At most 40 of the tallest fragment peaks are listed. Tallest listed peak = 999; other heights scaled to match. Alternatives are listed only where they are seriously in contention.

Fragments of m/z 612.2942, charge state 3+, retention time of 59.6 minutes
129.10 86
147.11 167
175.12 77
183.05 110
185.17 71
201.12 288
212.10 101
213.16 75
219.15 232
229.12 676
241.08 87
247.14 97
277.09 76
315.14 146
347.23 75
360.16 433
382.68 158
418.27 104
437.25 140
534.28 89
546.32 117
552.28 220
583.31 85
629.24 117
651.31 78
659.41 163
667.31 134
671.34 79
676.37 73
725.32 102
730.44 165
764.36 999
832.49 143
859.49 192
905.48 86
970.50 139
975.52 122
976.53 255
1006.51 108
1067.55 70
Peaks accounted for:
147.11	y1 +K
347.23	y3 +SL
418.27	y4 +A
546.32	y5 +Q
659.41	y6 +L
730.44	y7 +A
859.49	y8 +E
1006.51	y9 +M[+15.9949]
629.24	b6
129.10	y1-18
201.12	y4-17^2+
241.08	b2-17
725.32	b7-17
Top candidate: QEEGANLSM[+15.9949]EALQASLK [good, 90%]
Modified residues: oxidation on M9 | Molecular formula: C75H127N21O30S | Explained intensity: 26% | Protein match: Solute carrier family 22 member 6 (SLC22A6, Q864Z3) | Protein positions: 298-314 | Protein's organism: Bos taurus

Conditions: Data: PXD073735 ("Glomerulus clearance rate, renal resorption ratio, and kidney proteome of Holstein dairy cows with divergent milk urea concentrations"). The sample was taken from Bos taurus. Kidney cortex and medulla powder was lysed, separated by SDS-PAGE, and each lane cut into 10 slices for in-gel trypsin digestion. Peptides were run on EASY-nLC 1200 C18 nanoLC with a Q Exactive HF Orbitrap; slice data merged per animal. Conditions of this sample: strain: German Holstein; material: kidney cortex and medulla; medium: total mixed ration, 15% crude protein. Proteolytic enzyme: trypsin. The mass spectrometer used for acquisition was Q Exactive HF.